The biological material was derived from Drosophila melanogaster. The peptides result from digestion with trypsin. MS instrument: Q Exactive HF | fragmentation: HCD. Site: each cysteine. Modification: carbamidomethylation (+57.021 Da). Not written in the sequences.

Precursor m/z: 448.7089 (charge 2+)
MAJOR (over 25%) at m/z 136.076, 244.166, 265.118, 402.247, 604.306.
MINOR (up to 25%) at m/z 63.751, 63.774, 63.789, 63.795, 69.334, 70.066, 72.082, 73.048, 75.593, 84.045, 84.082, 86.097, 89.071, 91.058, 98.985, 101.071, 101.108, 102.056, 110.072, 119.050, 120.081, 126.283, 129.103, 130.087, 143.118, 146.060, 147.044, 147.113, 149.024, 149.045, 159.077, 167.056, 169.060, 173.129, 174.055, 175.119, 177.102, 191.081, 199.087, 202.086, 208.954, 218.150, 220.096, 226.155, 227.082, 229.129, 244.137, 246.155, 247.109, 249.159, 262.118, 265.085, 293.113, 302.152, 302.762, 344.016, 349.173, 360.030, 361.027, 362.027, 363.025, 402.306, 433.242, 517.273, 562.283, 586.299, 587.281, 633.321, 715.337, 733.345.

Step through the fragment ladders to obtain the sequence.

The precursor's neutral mass is 895.403 Da, given m/z 448.7089 and charge 2+.

The y ions, taken from the C-terminus, build up from water plus a proton (19.018):
y1 175.119: +156.101 = R
y2 246.155: +71.036 = A
y? 402.247: +156.092 = a gap that may be R, or G + V (this step gives no order)
y? 517.273: +115.026 = D
y? 604.306: +87.033 = S
y? 733.345: +129.039 = E
Subtract the last y ion from the whole peptide (MH+): 163.07 = Y

Together the steps give YESD[156.092 Da]AR, with each open stretch written as its mass.

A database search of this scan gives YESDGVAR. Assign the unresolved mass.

156.092: GV, 156.090 by calculation
Its calculated mass is 895.404 Da, and the precursor gives 895.403.

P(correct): 0.99
Marked peaks: 72.082 = imm V; 84.045 = imm E-H2O; 102.056 = imm E; 136.076 = imm Y; 175.119 = y1; 229.129 = y2-NH3; 246.155 = y2; 265.118 = a2; 293.113 = b2; 402.247 = y4; 517.273 = y5; 586.299 = y6-H2O; 587.281 = y6-NH3; 604.306 = y6; 715.337 = y7-H2O; 733.345 = y7